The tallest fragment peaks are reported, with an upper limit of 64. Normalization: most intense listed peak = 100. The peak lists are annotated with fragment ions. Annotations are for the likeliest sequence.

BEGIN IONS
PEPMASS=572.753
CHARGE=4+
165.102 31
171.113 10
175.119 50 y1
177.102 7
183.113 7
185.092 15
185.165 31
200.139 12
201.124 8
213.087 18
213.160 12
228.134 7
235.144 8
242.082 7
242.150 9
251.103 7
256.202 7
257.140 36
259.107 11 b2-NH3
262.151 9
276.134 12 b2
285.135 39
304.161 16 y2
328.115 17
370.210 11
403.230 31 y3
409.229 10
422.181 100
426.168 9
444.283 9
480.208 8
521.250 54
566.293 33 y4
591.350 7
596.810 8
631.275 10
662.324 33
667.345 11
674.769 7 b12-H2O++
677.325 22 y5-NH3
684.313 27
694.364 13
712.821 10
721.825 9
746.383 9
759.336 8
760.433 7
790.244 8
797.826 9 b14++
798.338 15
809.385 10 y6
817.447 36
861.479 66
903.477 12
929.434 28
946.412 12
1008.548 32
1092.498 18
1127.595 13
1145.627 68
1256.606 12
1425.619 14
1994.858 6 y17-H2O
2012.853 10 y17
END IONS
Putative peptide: FQSSHHSTDITSLDQYVER and a calcium ion in place of two protons (+37.947 Da), position not fixed by the fragments, 40%

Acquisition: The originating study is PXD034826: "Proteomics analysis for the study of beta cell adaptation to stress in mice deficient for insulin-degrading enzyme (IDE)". Organism: Mus musculus. Enzymatic digestion was performed using trypsin. Acquired on timsTOF. Fragment peaks have been charge-reduced to 1+ wherever their charge could be determined.